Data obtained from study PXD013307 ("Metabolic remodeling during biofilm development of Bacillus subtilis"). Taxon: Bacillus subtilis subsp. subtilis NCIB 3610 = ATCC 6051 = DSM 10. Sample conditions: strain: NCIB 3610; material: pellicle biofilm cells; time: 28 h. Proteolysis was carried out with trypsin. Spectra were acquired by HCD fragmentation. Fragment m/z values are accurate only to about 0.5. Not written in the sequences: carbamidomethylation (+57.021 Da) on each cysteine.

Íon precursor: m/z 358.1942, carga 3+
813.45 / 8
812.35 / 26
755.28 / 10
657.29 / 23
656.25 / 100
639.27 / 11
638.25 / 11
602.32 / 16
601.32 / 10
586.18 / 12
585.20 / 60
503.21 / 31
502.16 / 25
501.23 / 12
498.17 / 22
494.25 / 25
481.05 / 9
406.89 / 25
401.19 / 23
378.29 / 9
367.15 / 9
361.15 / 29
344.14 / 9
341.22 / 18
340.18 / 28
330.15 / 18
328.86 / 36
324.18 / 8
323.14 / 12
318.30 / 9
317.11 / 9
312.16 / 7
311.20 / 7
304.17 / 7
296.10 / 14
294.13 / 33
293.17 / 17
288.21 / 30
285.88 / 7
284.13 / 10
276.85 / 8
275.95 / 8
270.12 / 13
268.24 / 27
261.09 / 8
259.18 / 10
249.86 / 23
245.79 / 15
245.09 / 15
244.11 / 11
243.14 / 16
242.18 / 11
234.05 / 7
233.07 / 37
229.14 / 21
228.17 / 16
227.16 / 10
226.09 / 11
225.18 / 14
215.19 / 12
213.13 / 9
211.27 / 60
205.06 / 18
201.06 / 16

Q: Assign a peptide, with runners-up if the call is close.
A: LFGVASHWR, 0.99

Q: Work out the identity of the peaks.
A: 361.15 y2, 498.17 y3, 585.20 y4, 293.17 y4++, 656.25 y5, 328.86 y5++, 755.28 y6, 378.29 y6++, 812.35 y7, 406.89 y7++, 261.09 b2, 288.21 b6++, 344.14 y2-NH3, 233.07 a2, 586.18 y4 13C, 657.29 y5 13C, 813.45 y7 13C

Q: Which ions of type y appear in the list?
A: y2, y3, y4, y5, y6 and y7.

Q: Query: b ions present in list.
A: b2 and b6.

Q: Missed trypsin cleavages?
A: No, none.